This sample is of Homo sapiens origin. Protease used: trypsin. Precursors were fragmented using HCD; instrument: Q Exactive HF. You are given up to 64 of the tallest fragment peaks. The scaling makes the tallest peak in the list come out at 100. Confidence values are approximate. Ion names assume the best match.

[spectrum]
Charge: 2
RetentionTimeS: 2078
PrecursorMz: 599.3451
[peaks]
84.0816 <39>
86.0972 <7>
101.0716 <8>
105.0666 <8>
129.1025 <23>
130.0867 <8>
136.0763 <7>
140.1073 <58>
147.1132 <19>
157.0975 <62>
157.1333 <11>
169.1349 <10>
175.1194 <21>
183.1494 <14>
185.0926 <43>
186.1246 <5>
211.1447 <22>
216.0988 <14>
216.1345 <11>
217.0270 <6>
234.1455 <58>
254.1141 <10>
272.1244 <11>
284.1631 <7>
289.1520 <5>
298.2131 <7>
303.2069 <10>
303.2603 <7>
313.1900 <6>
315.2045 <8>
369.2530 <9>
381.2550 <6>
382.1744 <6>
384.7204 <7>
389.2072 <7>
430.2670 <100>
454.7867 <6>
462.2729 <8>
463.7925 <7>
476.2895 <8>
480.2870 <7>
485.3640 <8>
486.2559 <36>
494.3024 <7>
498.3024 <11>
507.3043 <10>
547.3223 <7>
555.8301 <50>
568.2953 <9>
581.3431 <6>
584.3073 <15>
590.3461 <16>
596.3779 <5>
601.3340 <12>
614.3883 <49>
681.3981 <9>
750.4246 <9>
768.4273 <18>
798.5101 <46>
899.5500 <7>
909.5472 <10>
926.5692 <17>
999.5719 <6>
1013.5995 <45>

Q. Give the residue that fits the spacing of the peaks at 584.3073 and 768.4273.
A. Difference 184.1200, in line with lysine (K) with propionylation (residue mass 184.1212).

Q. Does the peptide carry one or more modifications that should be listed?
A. Yes. Mods: propionylation on K5 and propionylation on K6.

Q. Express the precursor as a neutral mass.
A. Neutral mass: 1196.676 Da; formula: (m/z − 1.00728) × 2.

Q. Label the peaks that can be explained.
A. 147.11 y1; 234.15 y2; 430.27 y4; 614.39 y5; 798.51 y6; 926.57 y7; 463.79 y7^2; 1013.60 y8; 507.30 y8^2; 555.83 y9^2; 185.09 b2; 272.12 b3; 584.31 b5; 768.43 b6; 384.72 b6^2; 129.10 y1-18; 130.09 y1-17; 216.13 y2-18; 315.20 y3-18; 596.38 y5-18; 909.55 y7-17; 454.79 y7-18^2; 498.30 y8-18^2; 547.32 y9-17^2; 254.11 b3-18; 382.17 b4-18; 157.10 a2; 590.35 parent-18^2; 216.10 internal SQ; 284.16 internal PVS; 313.19 internal QK(prop); 369.25 internal K(prop)K(prop); 681.40 internal PSQK(prop)K(prop); 84.08 imm(K-17); 101.07 imm(Q)

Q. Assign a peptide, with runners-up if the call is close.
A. SPSQK(prop)K(prop)PVSK
Conf.: 90%

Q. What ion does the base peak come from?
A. The signal at m/z 430.2670 corresponds to y4, namely the last 4 residues (PVSK), charge 1+.

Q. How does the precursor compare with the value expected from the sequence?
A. Error -0.7 ppm vs. calculated m/z 599.3455.

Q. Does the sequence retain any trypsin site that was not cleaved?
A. It has none.

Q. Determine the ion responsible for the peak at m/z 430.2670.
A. m/z 430.2670 is due to y4, that is, the last 4 residues (PVSK), charge 1+.